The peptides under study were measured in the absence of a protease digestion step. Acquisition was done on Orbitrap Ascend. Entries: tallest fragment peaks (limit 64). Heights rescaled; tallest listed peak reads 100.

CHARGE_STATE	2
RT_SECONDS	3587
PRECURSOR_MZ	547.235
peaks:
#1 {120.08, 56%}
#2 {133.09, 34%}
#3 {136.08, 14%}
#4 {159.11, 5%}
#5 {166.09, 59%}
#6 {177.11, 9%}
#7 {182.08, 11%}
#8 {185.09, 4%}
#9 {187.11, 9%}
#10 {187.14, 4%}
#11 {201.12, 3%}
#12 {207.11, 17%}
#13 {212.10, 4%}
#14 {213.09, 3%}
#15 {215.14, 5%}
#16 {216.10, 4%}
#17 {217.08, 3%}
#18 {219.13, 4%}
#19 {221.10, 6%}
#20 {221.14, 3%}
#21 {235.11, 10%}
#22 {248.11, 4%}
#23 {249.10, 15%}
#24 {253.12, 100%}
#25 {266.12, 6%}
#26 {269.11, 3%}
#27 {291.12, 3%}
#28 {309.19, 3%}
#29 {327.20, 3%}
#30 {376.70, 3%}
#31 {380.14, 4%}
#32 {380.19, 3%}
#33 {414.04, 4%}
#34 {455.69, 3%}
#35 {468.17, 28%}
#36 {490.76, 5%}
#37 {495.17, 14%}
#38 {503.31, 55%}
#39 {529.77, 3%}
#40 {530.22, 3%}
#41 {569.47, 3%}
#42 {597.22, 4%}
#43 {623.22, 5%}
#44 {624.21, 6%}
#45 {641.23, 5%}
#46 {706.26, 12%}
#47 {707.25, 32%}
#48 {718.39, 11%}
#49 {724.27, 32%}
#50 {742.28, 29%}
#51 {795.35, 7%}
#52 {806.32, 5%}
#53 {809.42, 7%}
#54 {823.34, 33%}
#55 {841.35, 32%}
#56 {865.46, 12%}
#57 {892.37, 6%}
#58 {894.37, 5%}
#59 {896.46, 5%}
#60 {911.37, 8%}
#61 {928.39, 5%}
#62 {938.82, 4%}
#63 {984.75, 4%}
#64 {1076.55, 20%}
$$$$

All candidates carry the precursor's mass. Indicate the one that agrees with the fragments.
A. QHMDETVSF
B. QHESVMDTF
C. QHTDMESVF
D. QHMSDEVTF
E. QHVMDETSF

A; QHMDETVSF.

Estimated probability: 99%
Peak labels: 120.08 Imm-F; 159.11 int. VS-28; 166.09 y1; 187.11 int. VS; 201.12 int. TV; 235.11 y2-18; 248.11 b2-18; 249.10 b2-17; 253.12 y2; 266.12 b2; 380.14 b3-17; 455.69 b8-18^2; 495.17 b4-17; 623.22 b5-18; 624.21 b5-17; 641.23 b5; 724.27 b6-18; 742.28 b6; 823.34 b7-18; 841.35 b7; 928.39 b8